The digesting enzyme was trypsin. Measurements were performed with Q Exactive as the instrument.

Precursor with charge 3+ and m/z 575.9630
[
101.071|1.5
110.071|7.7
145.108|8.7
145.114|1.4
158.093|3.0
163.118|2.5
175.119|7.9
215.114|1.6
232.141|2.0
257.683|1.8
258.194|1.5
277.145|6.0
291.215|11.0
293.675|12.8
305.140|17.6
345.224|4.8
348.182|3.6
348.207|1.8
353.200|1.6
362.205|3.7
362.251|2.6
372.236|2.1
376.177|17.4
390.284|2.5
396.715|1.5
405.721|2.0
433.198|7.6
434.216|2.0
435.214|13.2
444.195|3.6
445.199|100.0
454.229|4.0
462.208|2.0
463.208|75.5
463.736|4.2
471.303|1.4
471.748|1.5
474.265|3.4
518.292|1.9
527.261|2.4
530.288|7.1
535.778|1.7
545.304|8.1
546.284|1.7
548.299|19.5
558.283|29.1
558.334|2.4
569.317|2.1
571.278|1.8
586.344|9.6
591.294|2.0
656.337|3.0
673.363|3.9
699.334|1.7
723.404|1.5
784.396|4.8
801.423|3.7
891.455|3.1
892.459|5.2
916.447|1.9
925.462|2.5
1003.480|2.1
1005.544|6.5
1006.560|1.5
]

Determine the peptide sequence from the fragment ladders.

Precursor at m/z 575.9630 and 3+, hence neutral mass 1724.867 Da.

From the C-terminus, the y series, with water plus one proton (19.018) as its origin:
y1 175.119: +156.101 = R
y2 232.141: +57.022 = G
y3 345.224: +113.083 = L/I
y4 474.265: +129.041 = E
y5 545.304: +71.039 = A
y6 673.363: +128.059 = Q
y7 801.423: +128.060 = Q
y8 916.447: +115.024 = D
y9 1003.480: +87.033 = S
What remains between the final y ion and the whole peptide (MH+)? 722.39 = a stretch that the mass alone does not identify

Stepping through the b ions from the N-terminus, beginning from a proton (1.007):
b1 258.194: +257.187 = L/I with the terminal +144.10
b? 586.344: +328.150 = a stretch that the mass alone does not identify
b? 723.404: +137.060 = H
b? 925.462: +202.058 = maybe A + M, or D + S; order not shown

Partial sequence: (itraq4)-L(328.150 Da)HSDQQAELGR. Mass does not tell L from I, so L stands for either.

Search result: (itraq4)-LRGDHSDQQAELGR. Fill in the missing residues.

RGD accounts for the 328.150 gap (calc. 328.150).
Total: 1724.868 Da calculated, 1724.867 Da from the precursor.

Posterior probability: 0.99
Ions assigned:
101.07 Q immonium
110.07 H immonium
145.11 intact tag
158.09 y1-NH3
175.12 y1
215.11 y2-NH3
232.14 y2
258.19 b1
293.68 b4²⁺
345.22 y3
353.20 b5-H2O²⁺
362.21 b5²⁺
396.72 b6-H2O²⁺
405.72 b6²⁺
454.23 b7-H2O²⁺
474.27 y4
527.26 b8²⁺
545.30 y5
569.32 b4-NH3
586.34 b4
591.29 b9²⁺
656.34 y6-NH3
673.36 y6
723.40 b5
784.40 y7-NH3
801.42 y7
916.45 y8
925.46 b7
1003.48 y9